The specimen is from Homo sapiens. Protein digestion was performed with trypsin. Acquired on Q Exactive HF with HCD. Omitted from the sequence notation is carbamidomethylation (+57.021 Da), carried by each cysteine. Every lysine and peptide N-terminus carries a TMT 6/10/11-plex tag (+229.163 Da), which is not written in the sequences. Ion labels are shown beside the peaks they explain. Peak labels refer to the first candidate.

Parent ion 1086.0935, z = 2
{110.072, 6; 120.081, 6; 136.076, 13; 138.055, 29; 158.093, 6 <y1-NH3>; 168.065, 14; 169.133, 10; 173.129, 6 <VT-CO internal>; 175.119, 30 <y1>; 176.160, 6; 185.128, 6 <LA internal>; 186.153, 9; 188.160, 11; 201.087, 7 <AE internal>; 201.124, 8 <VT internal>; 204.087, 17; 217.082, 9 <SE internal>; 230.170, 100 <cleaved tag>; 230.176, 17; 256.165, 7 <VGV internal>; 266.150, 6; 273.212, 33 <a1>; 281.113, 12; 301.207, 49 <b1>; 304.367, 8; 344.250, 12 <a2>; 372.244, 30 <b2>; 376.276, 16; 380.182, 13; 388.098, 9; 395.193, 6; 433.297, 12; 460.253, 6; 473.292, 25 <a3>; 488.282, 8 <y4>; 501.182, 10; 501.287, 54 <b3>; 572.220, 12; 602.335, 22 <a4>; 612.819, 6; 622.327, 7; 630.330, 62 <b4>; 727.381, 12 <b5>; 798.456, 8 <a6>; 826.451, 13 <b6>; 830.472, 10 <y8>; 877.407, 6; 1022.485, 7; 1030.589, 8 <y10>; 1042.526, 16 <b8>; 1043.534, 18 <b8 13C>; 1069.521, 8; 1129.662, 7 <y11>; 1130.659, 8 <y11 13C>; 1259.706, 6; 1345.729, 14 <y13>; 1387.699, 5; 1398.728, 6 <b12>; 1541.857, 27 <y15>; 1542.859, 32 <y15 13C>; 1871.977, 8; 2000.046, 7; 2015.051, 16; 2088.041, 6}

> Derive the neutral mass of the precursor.
A neutral mass of 2170.172 Da follows from (m/z − 1.00728) × 2.

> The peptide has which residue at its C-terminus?
Residue: arginine (R).

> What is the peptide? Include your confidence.
AAEEPVSEVTVGVSVLAER (confident, 99%)

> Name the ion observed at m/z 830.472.
The signal at m/z 830.472 is annotated y8: the last 8 residues (GVSVLAER), charge 1+.

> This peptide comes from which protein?
Protein kinase C delta type (PRKCD, Q05655), residues 76 to 94.